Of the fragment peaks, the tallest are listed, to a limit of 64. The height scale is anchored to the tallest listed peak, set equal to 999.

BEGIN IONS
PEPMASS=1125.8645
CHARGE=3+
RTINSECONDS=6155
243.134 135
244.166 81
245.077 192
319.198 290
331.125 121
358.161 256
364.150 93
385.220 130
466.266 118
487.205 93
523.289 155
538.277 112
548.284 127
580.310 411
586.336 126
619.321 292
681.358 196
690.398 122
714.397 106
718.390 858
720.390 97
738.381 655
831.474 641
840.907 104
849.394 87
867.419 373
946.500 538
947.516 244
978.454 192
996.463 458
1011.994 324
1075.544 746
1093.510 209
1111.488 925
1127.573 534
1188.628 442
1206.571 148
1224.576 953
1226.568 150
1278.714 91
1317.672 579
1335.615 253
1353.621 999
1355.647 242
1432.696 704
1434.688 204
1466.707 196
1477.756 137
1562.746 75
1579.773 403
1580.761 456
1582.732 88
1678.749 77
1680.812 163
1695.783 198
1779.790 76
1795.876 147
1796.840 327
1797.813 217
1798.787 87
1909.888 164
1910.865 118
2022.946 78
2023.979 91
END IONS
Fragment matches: y(3) +TAK = 319.20; y(4) +F = 466.27; y(5) +G = 523.29; y(6) +G = 580.31; y(7) +T = 681.36; y(8) +G = 738.38; y(9) +E = 867.42; y(10) +E = 996.46; y(11) +D = 1111.49; y(12) +L = 1224.58; y(13) +E = 1353.62; y(14) +L = 1466.71; y(15) +N = 1580.76; y(16) +D = 1695.78; b(3) +RVE = 385.22; b(4) +Y = 548.28; b(5) +A = 619.32; b(6) +V = 718.39; b(7) +L = 831.47; b(8) +D = 946.50; b(9) +E = 1075.54; b(9)++ = 538.28; b(10) +L = 1188.63; b(11) +E = 1317.67; b(12) +D = 1432.70; b(13) +F = 1579.77; b(14) +T = 1680.81; b(14)++ = 840.91; b(16) +DN = 1909.89; b(17)++ +L = 1011.99; y(10)-H2O = 978.45; y(12)-H2O = 1206.57; y(13)-H2O = 1335.62; y(16)-NH3 = 1678.75; y(17)-NH3 = 1779.79; b(13)-NH3 = 1562.75; a(6) = 690.40; EL internal = 243.13; DE internal = 245.08; TDN internal = 331.13; LDE internal = 358.16; EYA internal = 364.15; DELE internal = 487.21
Likeliest peptide: RVEYAVLDELEDFTDNLELDEEGTGGFTAK - very high, 99%
Monoisotopic mass: 3374.5678 Da
Mass error: +1.1 ppm
Explained intensity: 81%
Backbone bonds with an ion: 25 of 29
Protein match: Microprocessor complex subunit DGCR8 (Dgcr8, Q9EQM6)
Protein positions: 193-222
Species: Mus musculus
Measured neutral mass: 3374.572 Da

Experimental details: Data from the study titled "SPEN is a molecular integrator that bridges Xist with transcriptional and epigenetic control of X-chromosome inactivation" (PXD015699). Derived from Mus musculus. The protein sample was treated with trypsin for digestion. Peptides were fragmented with HCD and the spectra were recorded on Q Exactive HF-X.